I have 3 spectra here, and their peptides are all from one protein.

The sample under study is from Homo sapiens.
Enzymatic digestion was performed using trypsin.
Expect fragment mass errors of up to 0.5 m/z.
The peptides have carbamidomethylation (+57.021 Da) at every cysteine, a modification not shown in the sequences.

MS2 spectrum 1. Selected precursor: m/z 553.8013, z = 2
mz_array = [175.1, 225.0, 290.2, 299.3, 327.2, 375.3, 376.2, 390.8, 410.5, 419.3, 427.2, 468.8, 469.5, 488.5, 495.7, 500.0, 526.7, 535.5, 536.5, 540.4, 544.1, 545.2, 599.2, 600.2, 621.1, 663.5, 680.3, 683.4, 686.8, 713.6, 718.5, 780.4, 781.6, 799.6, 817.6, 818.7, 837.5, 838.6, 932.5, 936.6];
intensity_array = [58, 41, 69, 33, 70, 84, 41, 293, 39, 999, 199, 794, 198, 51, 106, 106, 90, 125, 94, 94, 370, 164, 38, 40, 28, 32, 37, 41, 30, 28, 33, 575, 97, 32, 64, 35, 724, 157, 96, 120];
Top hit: GLVGPE[Methyl]LHDR, 90%
Fragment ions:
  175.1 y1
  290.2 y2
  299.3 a4
  327.2 b4
  390.8 y6++
  419.3 y7++
  427.2 y3
  468.8 y8++
  540.4 y4
  680.3 b7
  683.4 y5
  780.4 y6
  781.6 y6 isotope
  799.6 b8-H2O
  817.6 b8
  818.7 b8 isotope
  837.5 y7
  838.6 y7 isotope
  932.5 b9
  936.6 y8

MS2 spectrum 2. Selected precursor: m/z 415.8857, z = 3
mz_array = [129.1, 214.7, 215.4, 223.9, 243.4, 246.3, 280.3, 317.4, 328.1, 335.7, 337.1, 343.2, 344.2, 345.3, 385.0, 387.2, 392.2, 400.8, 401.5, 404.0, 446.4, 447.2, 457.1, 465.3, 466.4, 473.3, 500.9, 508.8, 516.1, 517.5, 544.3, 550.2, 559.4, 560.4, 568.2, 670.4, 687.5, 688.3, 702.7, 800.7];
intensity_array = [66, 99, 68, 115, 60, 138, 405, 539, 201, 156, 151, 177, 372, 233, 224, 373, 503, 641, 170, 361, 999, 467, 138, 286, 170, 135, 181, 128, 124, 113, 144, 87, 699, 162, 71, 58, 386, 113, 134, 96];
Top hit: SKEQAE[Methyl]LEAAR, 90%
Fragment ions:
  223.9 y4++
  246.3 y2
  280.3 y5++
  317.4 y3
  344.2 b6++
  387.2 y7++ or y10+++
  400.8 b7++
  446.4 y4
  465.3 b8++
  473.3 b4
  500.9 b9++
  516.1 y9++
  544.3 b5
  559.4 y5
  560.4 y5 isotope
  670.4 b6-NH3
  687.5 b6

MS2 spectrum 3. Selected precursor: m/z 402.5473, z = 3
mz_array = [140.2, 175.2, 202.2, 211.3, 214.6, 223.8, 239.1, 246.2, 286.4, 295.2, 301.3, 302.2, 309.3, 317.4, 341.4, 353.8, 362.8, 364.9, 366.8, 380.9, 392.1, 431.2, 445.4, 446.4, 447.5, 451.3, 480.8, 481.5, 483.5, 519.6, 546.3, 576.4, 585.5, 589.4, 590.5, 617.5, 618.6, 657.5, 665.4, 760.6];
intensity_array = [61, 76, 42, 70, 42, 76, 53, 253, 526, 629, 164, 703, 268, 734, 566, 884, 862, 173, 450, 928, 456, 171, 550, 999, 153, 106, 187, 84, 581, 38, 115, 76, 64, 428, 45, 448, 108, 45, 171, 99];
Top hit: FRELAE[Methyl]EAAR, 90%
Fragment ions:
  175.2 y1
  223.8 y4++
  246.2 y2
  295.2 y5++
  309.3 b5++
  317.4 y3
  353.8 y9+++
  380.9 b6++
  445.4 b7++
  446.4 y4
  447.5 y4 isotope
  480.8 b8++
  546.3 b4
  589.4 y5
  590.5 y5 isotope
  617.5 b5
  618.6 b5 isotope
  760.6 b6

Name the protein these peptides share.
Plectin (PLEC, Q15149).